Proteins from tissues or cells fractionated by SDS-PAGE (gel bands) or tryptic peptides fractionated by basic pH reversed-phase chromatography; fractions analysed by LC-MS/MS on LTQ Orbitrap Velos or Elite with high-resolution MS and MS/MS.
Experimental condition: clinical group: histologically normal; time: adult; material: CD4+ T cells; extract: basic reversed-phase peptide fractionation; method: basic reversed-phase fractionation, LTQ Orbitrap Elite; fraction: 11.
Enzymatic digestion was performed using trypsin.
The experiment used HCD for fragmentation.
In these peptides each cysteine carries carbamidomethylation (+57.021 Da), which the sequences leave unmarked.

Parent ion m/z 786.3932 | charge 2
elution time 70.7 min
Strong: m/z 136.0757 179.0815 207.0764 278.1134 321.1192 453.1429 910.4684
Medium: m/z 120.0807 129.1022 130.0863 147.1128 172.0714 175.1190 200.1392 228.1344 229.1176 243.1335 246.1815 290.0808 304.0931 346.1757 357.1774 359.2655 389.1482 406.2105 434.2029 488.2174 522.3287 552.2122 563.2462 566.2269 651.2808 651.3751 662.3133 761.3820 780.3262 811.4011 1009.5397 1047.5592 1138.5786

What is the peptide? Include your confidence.
(+43.01)-YNIEVVCEYIVK - 99%

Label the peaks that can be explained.
129.10	y1-H2O
130.09	y1-NH3
136.08	Imm-Y
147.11	y1
179.08	a1
200.14	int NI-CO
207.08	b1
228.13	int NI
229.12	int EV
243.13	int IE
246.18	y2
290.08	int CE
304.09	b2-NH3
321.12	b2
357.18	int NIE
359.27	y3
389.15	int VCE
434.20	b3
453.14	int CEY
488.22	int EVVC
522.33	y4
552.21	int VCEY
563.25	b4
566.23	int CEYI
651.38	y5
662.31	b5
761.38	b6
811.40	y6
910.47	y7
1009.54	y8
1138.58	y9

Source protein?
Eukaryotic translation initiation factor 2 subunit 3B (EIF2S3B, Q2VIR3), residues 230 to 241; it is shared, with other genes numbering 1.